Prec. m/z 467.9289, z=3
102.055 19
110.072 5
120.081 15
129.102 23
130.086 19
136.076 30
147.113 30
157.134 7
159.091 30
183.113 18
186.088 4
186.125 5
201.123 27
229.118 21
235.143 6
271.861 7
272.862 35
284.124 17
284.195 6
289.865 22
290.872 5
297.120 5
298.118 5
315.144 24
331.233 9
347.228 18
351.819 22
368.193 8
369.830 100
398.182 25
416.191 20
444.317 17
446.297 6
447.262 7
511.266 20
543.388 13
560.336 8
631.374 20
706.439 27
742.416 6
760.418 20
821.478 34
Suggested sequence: WQTLIEANVTVK, 99%
Elemental formula: C64H104N16O19 | Mass error: -1.1 ppm | Cleavages seen: 8 of 11 | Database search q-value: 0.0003 | Observed mass: 1400.765 Da | Residues the ladder does not order: W1-Q2, T10-V11
Peak assignments:
- Imm-E, 102.06
- y1-H2O+, 129.10
- y1-NH3+, 130.09
- y1+, 147.11
- Imm-W, 159.09
- b2-NH3+, 298.12
- b2+, 315.14
- y3+, 347.23
- b3-H2O+, 398.18
- b3+, 416.19
- y4+, 446.30
- b4-H2O+, 511.27
- y5+, 560.34
- y6+, 631.37
- y7+, 760.42
Likely interfering peptide: LDYVLALK (2+), giving b2+ 229.12, y3+ 331.23, y4+ 444.32, y5+ 543.39, y7+ 821.48

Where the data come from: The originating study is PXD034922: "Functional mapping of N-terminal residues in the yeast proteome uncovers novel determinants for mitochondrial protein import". Sample organism: Saccharomyces cerevisiae. The study tests whether N-terminal acetyltransferases NatA, NatB and NatC bind translating ribosomes that make specific sets of proteins, especially mitochondrial precursors for NatC. Protein A-tagged catalytic subunits (Ard1p, Nat3p, Mak3p) were immunoprecipitated by selective translating ribosome affinity purification, with an untagged strain as control. Co-purified proteins were identified by label-free LC-MS/MS in two independent experiments. IgG affinity purification of protein A-tagged NAT subunits with ribosomes; overnight trypsin digestion; nanoLC C18 50 cm column, 98 min gradient; Q Exactive Plus, positive mode, Top20 data-dependent HCD. Sample details: strain: BY4741; material: cells; genotype: ARD1-protein A tagged; treatment: bait Ard1p (NatA); extract: IgG affinity purification of translating ribosomes (sel-TRAP). Proteins were subjected to digestion with trypsin. The technique used to fragment the peptides was HCD.